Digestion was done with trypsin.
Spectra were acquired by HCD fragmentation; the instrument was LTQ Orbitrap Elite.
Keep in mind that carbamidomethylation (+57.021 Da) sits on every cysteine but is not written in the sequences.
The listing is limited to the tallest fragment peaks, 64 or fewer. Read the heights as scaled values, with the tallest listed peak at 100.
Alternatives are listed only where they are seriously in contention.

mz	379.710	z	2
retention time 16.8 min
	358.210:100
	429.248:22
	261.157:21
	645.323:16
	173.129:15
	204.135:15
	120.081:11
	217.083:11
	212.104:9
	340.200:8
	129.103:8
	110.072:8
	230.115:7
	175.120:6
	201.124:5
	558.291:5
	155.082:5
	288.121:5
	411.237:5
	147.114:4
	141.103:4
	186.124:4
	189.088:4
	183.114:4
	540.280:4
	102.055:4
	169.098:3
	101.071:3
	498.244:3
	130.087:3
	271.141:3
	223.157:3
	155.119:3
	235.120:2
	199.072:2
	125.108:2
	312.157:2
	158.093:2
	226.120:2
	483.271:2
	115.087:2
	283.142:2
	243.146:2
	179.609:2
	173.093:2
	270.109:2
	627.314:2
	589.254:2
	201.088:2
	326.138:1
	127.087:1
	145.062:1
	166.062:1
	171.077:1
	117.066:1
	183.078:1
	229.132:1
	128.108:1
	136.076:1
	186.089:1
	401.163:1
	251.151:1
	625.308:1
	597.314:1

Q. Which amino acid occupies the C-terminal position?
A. Residue: lysine (K).

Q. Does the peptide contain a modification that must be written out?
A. Nope.

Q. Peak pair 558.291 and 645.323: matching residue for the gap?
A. Between the peaks lies a gap of 87.032, matching serine (S), for which the residue mass is 87.032.

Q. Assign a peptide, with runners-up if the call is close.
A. {"LSEAPGGK": "strong, 90%"}

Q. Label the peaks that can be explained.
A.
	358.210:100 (y4)
	429.248:22 (y5)
	261.157:21 (y3)
	645.323:16 (y7)
	173.129:15 (a2)
	204.135:15 (y2)
	120.081:11 (?)
	217.083:11 (int(SE))
	212.104:9 (int(PGG))
	340.200:8 (y4-H2O)
	129.103:8 (y1-H2O)
	110.072:8 (?)
	230.115:7 (?)
	175.120:6 (?)
	201.124:5 (b2)
	558.291:5 (y6)
	155.082:5 (int(PG))
	288.121:5 (int(SEA))
	411.237:5 (?)
	147.114:4 (y1)
	141.103:4 (int(AP-CO))
	186.124:4 (y2-H2O)
	189.088:4 (int(SE-CO))
	183.114:4 (b2-H2O)
	540.280:4 (y6-H2O)
	102.055:4 (imm E)
	169.098:3 (int(AP))
	101.071:3 (?)
	498.244:3 (?)
	130.087:3 (y1-NH3)
	271.141:3 (?)
	223.157:3 (?)
	155.119:3 (?)
	235.120:2 (?)
	199.072:2 (int(SE-H2O))
	125.108:2 (?)
	312.157:2 (b3-H2O)
	158.093:2 (?)
	226.120:2 (int(APG))
	483.271:2 (?)
	115.087:2 (?)
	283.142:2 (int(APGG))
	243.146:2 (y3-H2O)
	179.609:2 (y4++)
	173.093:2 (int(EA-CO))
	270.109:2 (int(SEA-H2O))
	627.314:2 (y7-H2O)
	589.254:2 (?)
	201.088:2 (int(EA))
	326.138:1 (?)
	127.087:1 (int(PG-CO))
	145.062:1 (?)
	166.062:1 (?)
	171.077:1 (?)
	117.066:1 (?)
	183.078:1 (int(EA-H2O))
	229.132:1 (?)
	128.108:1 (?)
	136.076:1 (?)
	186.089:1 (?)
	401.163:1 (?)
	251.151:1 (?)
	625.308:1 (?)
	597.314:1 (?)

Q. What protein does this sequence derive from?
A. Genetic suppressor element 1 (GSE1, Q14687), residues 976 to 983.

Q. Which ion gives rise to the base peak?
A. It is y4 at m/z 358.210: the last 4 residues (PGGK), charge 1+.